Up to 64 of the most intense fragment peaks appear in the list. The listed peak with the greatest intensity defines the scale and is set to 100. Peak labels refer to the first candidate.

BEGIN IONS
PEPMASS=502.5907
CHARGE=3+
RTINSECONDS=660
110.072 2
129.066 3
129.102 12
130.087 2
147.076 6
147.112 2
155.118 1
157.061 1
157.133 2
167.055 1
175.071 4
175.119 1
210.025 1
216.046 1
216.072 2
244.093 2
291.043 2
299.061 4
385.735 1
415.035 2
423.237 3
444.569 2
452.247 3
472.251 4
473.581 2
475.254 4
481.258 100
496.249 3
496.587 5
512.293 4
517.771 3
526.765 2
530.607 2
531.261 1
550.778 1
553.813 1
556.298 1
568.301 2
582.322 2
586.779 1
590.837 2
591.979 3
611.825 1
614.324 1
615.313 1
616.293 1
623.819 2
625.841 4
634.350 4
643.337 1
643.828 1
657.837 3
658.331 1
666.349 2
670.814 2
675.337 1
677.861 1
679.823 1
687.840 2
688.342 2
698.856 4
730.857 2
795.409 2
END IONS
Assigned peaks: 481.258 parent-CH4SO 3+, 147.076 a2, 496.587 parent-H2O 3+, 175.071 b2, 634.350 y13-CH4SO 2+, 512.293 y10-NH3 2+, 657.837 y13-NH3 2+, 473.581 y14 3+, 666.349 y13 2+, 444.569 y13 3+, 244.093 b3-H2O, 614.324 y12-NH3 2+, 175.119 y1, 157.061 b2-H2O, 385.735 y7 2+
Proposed peptide: SSSGM[+15.9949]GGRAPVSR[+28.0313]GR (long shot); SSSGM[+15.9949]GGR[+28.0313]APVSRGR (long shot)
Observed mass: 1504.750 Da

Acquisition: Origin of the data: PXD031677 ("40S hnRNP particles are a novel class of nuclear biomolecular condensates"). Taxon: Homo sapiens. Proteins were digested with trypsin.